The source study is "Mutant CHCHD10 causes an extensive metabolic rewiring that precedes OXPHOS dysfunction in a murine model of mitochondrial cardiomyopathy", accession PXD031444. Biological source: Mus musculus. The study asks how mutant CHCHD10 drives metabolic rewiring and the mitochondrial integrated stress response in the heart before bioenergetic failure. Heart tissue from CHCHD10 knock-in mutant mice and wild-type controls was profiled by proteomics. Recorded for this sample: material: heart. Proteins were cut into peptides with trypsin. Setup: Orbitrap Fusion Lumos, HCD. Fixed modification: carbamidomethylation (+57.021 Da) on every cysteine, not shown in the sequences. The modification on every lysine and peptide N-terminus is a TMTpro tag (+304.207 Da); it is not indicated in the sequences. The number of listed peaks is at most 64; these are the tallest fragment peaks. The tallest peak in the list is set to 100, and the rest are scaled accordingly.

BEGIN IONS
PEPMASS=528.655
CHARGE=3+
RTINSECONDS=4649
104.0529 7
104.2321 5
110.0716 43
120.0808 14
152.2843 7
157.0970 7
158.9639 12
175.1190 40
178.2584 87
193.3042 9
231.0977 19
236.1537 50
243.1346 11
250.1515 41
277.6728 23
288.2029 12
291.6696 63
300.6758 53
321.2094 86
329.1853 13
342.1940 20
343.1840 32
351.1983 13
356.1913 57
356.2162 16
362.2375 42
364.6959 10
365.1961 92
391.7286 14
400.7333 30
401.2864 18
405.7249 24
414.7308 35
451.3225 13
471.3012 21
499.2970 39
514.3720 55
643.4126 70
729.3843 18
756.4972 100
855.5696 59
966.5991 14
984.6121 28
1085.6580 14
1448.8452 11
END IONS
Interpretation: GHTEVLELLLR
Estimated confidence: high
Mods: only the fixed ones | Calculated monoisotopic mass: 1582.9367 Da | Share of listed intensity explained: 68% | Bonds covered: 10 of 10 | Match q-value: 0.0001 | From protein: Ankyrin repeat and SOCS box protein 10 (Asb10, Q91ZT7) | Protein positions: 127-137 | Species: Mus musculus | Residues whose order the peaks leave open: none
Interpreted peaks: 110.07 immonium H, 175.12 y1, 231.10 int. TE, 243.13 int. LE, 250.15 b2(2+), 288.20 y2, 291.67 b3-H2O(2+), 300.68 b3(2+), 356.19 b4-H2O(2+), 356.22 int. LEL, 362.24 b1, 365.20 b4(2+), 401.29 y3, 405.72 b5-H2O(2+), 414.73 b5(2+), 471.30 a2, 499.30 b2, 514.37 y4, 643.41 y5, 729.38 b4, 756.50 y6, 855.57 y7, 966.60 y8-H2O, 984.61 y8, 1085.66 y9